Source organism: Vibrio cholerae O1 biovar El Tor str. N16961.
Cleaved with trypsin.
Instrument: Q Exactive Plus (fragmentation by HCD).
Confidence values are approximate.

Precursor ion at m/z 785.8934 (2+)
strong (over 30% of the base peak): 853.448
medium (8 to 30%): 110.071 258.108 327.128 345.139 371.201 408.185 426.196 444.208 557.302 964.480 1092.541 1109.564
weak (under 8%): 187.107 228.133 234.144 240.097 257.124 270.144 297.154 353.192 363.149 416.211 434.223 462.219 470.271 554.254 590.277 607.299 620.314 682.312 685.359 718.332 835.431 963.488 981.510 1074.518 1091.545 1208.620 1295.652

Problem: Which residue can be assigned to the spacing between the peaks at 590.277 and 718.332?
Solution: For a gap of 128.055, the match is glutamine (Q), with residue mass 128.059.

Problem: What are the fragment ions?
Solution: y2 = 234.144, y3 = 371.201, y4 = 470.271, y5 = 557.302, y6 = 685.359, y8 = 853.448, y9 = 981.510, y10 = 1109.564, y11 = 1208.620, y12 = 1295.652, b4 = 363.149, b5 = 462.219, b6 = 590.277, b7 = 718.332, y3-H2O = 353.192, y8-H2O = 835.431, y9-H2O = 963.488, y9-NH3 = 964.480, y10-H2O = 1091.545, y10-NH3 = 1092.541, b3-H2O = 258.108, b4-H2O = 345.139, b5-H2O = 444.208, a5 = 434.223, SV internal = 187.107, VQ internal = 228.133, QQ internal = 257.124, QPA internal = 297.154, TSVQ internal = 416.211, PAQSVH internal = 620.314, immonium H = 110.071

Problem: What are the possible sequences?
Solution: SSTSVQQPAQSVHSK - 0.99

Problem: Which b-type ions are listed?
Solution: b4, b5, b6 and b7.

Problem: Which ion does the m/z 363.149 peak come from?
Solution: The peak at m/z 363.149 is the ion b4, which here means the first 4 residues (SSTS), charge 1+.

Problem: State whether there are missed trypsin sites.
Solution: No missed cleavages.